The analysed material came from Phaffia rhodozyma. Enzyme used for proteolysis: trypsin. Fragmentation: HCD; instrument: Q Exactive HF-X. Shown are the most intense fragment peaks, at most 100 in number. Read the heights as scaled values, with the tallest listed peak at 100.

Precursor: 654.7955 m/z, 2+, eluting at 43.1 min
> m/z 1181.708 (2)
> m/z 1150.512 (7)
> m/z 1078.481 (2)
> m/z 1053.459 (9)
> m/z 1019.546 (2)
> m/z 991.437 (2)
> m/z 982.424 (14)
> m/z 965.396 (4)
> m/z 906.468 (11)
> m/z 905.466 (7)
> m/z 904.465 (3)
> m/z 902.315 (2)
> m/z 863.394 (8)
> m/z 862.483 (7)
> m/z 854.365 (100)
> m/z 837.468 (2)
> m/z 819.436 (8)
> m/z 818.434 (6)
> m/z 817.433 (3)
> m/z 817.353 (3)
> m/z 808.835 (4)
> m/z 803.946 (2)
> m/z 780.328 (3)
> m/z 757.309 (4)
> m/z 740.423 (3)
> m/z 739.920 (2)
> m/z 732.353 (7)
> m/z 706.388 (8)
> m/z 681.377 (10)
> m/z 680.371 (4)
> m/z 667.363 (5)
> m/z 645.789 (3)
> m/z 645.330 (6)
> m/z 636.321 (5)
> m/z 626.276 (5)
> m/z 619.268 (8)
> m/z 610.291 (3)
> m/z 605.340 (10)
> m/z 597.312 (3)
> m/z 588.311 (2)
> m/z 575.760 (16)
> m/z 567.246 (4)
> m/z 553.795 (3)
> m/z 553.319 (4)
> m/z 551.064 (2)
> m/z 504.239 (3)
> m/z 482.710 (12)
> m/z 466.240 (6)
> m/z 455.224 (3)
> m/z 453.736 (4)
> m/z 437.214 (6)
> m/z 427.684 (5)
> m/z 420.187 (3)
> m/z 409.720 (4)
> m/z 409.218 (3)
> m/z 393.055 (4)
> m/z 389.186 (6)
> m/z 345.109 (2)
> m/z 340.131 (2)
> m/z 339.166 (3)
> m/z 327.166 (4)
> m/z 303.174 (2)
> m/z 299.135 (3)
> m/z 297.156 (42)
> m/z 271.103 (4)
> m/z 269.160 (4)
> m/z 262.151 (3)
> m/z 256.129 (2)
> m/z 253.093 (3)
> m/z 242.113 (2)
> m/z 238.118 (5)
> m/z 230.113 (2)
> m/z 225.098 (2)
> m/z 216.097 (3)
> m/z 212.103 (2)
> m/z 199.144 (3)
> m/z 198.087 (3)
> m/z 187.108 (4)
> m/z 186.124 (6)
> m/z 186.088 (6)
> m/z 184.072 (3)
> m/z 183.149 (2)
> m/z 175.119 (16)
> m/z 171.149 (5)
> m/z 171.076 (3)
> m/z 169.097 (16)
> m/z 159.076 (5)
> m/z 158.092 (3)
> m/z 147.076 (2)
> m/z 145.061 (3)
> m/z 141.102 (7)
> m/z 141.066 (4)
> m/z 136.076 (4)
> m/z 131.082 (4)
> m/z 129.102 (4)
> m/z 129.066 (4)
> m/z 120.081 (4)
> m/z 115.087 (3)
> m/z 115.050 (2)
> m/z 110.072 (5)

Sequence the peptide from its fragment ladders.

The 2+ precursor at m/z 654.7955 corresponds to a neutral mass of 1307.576 Da.

Starting from water plus a proton (19.018), the y series reads from the C-terminus:
y1 175.119: +156.101 = R
y2 262.151: +87.032 = S
y3 409.218: +147.067 = F
y4 466.240: +57.022 = G
y5 626.276: +160.036 = C(+57.02)
y6 757.309: +131.033 = M
y7 854.365: +97.056 = P
y8 982.424: +128.059 = Q
y9 1053.459: +71.035 = A
y10 1150.512: +97.053 = P
From the last y ion to the whole peptide (MH+): 158.07 = a gap (could be A + S, or G + T, in either order)

Series: b; read from: N-terminus; start: a proton (1.007):
b2 159.076: +158.069 = a gap (could be A + S, or G + T, in either order)
b3 256.129: +97.053 = P
b4 327.166: +71.037 = A
b5 455.224: +128.058 = Q

Partial sequence: <158.069>PAQPMC(cam)GFSR.

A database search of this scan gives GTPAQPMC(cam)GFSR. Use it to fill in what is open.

158.069 Da is GT, whose residues add up to 158.069.
Its calculated mass is 1307.575 Da, and the precursor gives 1307.576.

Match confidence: 0.99
Interpreted peaks: y1 = 175.119 | y2 = 262.151 | y3 = 409.218 | y4 = 466.240 | y5 = 626.276 | y6 = 757.309 | y7 = 854.365 | y7^2 = 427.684 | y8 = 982.424 | y9 = 1053.459 | y10 = 1150.512 | y10^2 = 575.760 | b2 = 159.076 | b3 = 256.129 | b4 = 327.166 | b5 = 455.224 | y1-NH3 = 158.092 | y8-NH3 = 965.396 | y8-H2O^2 = 482.710 | y10-NH3^2 = 567.246 | b2-H2O = 141.066 | b3-H2O = 238.118 | b5-H2O = 437.214 | a2 = 131.082 | precursor-H2O^2 = 645.789 | internal PA-CO = 141.102 | internal PA = 169.097 | internal PAQ = 297.156 | imm(F) = 120.081